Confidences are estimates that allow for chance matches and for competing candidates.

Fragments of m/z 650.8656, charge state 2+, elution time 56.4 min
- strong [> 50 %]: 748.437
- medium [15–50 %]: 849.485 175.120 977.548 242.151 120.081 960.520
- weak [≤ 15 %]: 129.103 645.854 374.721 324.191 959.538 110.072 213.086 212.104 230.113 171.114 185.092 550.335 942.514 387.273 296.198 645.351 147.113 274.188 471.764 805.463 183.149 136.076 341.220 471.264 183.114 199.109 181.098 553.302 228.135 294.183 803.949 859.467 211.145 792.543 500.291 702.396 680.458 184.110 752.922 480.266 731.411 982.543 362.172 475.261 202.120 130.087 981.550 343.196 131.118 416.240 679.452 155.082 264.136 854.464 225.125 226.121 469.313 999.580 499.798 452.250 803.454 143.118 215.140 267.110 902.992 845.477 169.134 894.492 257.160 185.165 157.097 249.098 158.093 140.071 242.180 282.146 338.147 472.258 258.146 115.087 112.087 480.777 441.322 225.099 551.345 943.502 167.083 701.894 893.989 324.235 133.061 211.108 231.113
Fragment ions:
m/z 175.12: y1 +R
m/z 274.19: y2 +V
m/z 387.27: y3 +I
m/z 550.34: y4 +Y
m/z 748.44: y6 +PT
m/z 374.72: y6 2+
m/z 849.49: y7 +T
m/z 977.55: y8 +Q
m/z 211.11: b2 +(pyro)-QV
m/z 324.19: b3 +I
m/z 452.25: b4 +Q
m/z 553.30: b5 +T
m/z 158.09: y1-NH3
m/z 257.16: y2-NH3
m/z 731.41: y6-NH3
m/z 416.24: y7-H2O 2+
m/z 959.54: y8-H2O
m/z 960.52: y8-NH3
m/z 480.27: y8-H2O 2+
m/z 183.11: a2
m/z 296.20: a3
m/z 171.11: internal TP-CO
m/z 181.10: internal TP-H2O
m/z 199.11: internal TP
m/z 202.12: internal QT-CO
m/z 212.10: internal QT-H2O
m/z 230.11: internal QT
m/z 242.15: internal IQ
m/z 341.22: internal VIQ
m/z 343.20: internal IQT
m/z 362.17: internal PTY
m/z 112.09: immonium R-NH3
m/z 136.08: immonium Y
Top candidate: (pyro)-QVIQTPTYIVR
Chance of being right: 0.99
PTMs: cyclisation to pyroglutamate on the N-terminus
Molecular formula: C60H97N15O17
Monoisotopic mass: 1299.7187 Da
Mass error: -1.6 ppm
Explained intensity: 56%
Cleavages seen: 8 of 10
Observed mass: 1299.717 Da
Order not shown by the fragments: Q1-V2, P6-T7

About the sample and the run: The digest was prepared with trypsin. These are HCD spectra.